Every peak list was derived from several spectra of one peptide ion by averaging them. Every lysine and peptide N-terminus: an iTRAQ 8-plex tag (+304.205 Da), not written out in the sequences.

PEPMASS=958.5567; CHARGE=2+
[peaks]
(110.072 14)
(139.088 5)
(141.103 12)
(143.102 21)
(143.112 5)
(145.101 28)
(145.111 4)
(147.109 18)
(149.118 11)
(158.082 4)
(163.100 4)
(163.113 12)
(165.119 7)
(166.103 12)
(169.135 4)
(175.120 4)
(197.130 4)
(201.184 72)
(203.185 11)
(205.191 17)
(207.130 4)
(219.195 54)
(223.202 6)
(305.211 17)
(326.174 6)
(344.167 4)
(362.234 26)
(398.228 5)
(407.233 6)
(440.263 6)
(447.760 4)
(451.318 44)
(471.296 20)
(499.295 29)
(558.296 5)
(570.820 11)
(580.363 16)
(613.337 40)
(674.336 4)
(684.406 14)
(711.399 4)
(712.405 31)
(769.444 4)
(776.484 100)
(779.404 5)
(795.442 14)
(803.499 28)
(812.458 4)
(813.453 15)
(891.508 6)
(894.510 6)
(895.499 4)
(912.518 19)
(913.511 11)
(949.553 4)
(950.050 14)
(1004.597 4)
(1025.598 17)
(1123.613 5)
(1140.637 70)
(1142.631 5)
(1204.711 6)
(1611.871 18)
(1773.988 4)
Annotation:
776.484,y4
1140.637,b8
451.318,y1
613.337,b3
712.405,b4
499.295,b2
362.234,b1
471.296,a2
912.518,b6
305.211,tag ion
1025.598,b7
580.363,y2
813.453,b5
950.050,p-NH3++
795.442,b5-H2O
110.072,H immonium
684.406,a4
913.511,b6 isotope
570.820,b8++
891.508,y5
894.510,b6-H2O
1204.711,y8
326.174,int IDP
1123.613,b8-NH3
895.499,b6-NH3
447.760,b6-H2O++
169.135,int PV-CO
949.553,p-H2O++
197.130,int PV
1004.597,y6
Top candidate: GHNVTVIDPVEK
Posterior probability: 0.99
Modifications: only the fixed ones; Molecular formula: C71[13C]14H142N22[15N]2O25; Protein: Bifunctional aspartokinase/homoserine dehydrogenase 1 (thrA, P00561); Position in protein: 142-153; Organism: Escherichia coli

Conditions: Organism(s): Escherichia coli. How were the ions fragmented? By HCD.